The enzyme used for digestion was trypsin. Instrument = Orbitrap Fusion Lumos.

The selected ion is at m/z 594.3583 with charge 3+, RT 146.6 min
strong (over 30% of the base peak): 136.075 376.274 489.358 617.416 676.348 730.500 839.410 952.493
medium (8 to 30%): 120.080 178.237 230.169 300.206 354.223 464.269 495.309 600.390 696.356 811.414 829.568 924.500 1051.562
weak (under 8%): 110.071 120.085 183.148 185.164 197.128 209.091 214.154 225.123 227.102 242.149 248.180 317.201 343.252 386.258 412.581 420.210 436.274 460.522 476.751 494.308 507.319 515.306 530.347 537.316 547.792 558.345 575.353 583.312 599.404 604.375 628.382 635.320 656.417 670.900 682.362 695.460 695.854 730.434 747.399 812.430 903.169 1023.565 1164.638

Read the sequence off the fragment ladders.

Precursor: m/z 594.3583; charge: 3+; neutral mass: 1780.053 Da.

y ladder from the C-terminus, baseline water + proton = 19.018:
y1 376.274: +357.256 = K(+229.16)
y2 489.358: +113.084 = L/I
y3 617.416: +128.058 = Q
y4 730.500: +113.084 = L/I
y5 829.568: +99.068 = V
Subtract the last y ion from the whole peptide (MH+): 951.49 = residues left unassigned

b series, reading in from the N-terminus, initial value a proton (1.007):
b1 317.201: +316.194 = S with the terminal +229.16
b2 464.269: +147.068 = F
b4 676.348: +212.079 = tentatively D + P, order unknown
b5 839.410: +163.062 = Y
b6 952.493: +113.083 = L/I
b7 1051.562: +99.069 = V
b8 1164.638: +113.076 = L/I
Gap between the last b ion and the whole peptide (MH+, less water): 598.41 = residues left unassigned

From these steps alone: (+229.16)-SF[212.079]YLVLQLK(+229.16). Any L could be I.

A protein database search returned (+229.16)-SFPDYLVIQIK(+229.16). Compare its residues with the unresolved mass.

212.079: PD, 212.080 by calculation
Its calculated mass is 1780.054 Da, and the precursor gives 1780.053.

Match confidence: 99%
Explained peaks: 120.08 -> Imm-F; 136.08 -> Imm-Y; 214.15 -> int. IQ-CO; 230.17 -> intact tag; 242.15 -> int. IQ; 317.20 -> b1; 376.27 -> y1; 436.27 -> a2; 464.27 -> b2; 489.36 -> y2; 599.40 -> y3-H2O; 600.39 -> y3-NH3; 617.42 -> y3; 676.35 -> b4; 730.50 -> y4; 811.41 -> a5; 829.57 -> y5; 839.41 -> b5; 924.50 -> a6; 952.49 -> b6; 1023.57 -> a7; 1051.56 -> b7; 1164.64 -> b8